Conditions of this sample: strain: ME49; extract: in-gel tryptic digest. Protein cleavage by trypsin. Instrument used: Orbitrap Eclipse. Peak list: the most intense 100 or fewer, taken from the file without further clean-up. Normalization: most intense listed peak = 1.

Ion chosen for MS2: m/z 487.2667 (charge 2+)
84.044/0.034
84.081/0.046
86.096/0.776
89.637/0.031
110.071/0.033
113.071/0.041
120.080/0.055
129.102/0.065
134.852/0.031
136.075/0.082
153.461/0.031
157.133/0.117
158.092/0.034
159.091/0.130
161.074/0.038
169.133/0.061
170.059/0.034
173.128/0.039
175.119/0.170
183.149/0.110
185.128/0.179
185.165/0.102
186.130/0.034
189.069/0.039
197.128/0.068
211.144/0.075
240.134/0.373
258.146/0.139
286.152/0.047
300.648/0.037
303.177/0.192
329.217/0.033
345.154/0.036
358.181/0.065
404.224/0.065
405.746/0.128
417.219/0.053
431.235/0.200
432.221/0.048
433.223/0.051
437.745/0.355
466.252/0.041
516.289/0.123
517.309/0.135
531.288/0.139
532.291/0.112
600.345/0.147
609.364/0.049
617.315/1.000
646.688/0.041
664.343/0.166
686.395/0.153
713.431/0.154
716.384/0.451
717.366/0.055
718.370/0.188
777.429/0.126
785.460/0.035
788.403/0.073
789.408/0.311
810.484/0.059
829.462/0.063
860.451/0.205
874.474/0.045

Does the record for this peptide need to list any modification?
None to report.

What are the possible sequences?
GSLVWQGAR
How sure: confident, 99%

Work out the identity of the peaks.
175.119: y1; 303.177: y3; 431.235: y4; 617.315: y5; 716.384: y6; 829.462: y7; 258.146: b3; 158.092: y1-NH3; 286.152: y3-NH3; 300.648: y5-NH3^2+; 240.134: b3-H2O; 84.044: Imm-Q-NH3; 86.096: Imm-L/I; 159.091: Imm-W
Further peaks fit a co-eluting peptide: LAAWVEQR (2+), giving 185.128: b2; 432.221: y3; 531.288: y4; 717.366: y5; 788.403: y6